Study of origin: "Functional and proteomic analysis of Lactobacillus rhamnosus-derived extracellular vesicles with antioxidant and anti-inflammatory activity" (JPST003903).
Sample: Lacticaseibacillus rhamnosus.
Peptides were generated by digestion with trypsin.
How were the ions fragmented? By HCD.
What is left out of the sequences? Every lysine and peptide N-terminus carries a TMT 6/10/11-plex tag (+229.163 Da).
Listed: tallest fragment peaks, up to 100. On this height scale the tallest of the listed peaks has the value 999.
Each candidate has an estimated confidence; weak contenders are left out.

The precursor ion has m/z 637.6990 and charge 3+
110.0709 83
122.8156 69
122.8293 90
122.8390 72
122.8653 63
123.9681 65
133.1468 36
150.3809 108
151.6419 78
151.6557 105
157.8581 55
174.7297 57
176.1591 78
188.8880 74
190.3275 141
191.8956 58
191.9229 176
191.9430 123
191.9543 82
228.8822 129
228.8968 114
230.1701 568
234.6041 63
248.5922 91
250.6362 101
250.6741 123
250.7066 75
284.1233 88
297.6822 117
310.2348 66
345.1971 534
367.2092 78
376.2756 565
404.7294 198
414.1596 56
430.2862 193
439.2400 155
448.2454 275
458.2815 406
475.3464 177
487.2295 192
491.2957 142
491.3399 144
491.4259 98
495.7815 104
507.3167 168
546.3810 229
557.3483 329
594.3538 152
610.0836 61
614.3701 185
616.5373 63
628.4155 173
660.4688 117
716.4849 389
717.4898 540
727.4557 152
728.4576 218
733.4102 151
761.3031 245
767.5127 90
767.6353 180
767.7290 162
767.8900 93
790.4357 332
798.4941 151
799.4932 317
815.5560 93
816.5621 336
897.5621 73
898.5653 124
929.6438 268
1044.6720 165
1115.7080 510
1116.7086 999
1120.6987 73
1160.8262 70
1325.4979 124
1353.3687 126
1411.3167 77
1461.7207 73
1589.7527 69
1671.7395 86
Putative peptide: LNHVDSLLGPEMK [99%]
PTMs: only the fixed ones
Molecular formula: C79[13C]8H145N19[15N]2O24S
Calculated mass: 1910.0701 Da
Intensity explained: 21%
Cleavages seen: 7 of 12
Protein match: Carbamoyl phosphate synthase large chain (carB, A0A5P5ZBW6)
Protein's organism: Lacticaseibacillus rhamnosus
Neutral mass: 1910.075 Da
Order not shown by the fragments: L1-H3, V4-D5, P10-E11
Peak assignments:
  376.2756 y1 +K
  507.3167 y2 +M
  733.4102 y4 +PE
  367.2092 y4++
  790.4357 y5 +G
  594.3538 b3 +LNH
  297.6822 b3++
  404.7294 b5++ +VD
  448.2454 b6++ +S
  439.2400 b6-H2O++
  495.7815 b7-H2O++
  110.0709 H immonium
  230.1701 cleaved tag
Probably co-isolated: DLVGLAVK, 2+, precursor 636.92. Ions: b2 458.2815, y2 475.3464, y3 546.3810, b3 557.3483, b4 614.3701, y5 716.4849, b5 727.4557, b6 798.4941, y6 815.5560, b7 897.5621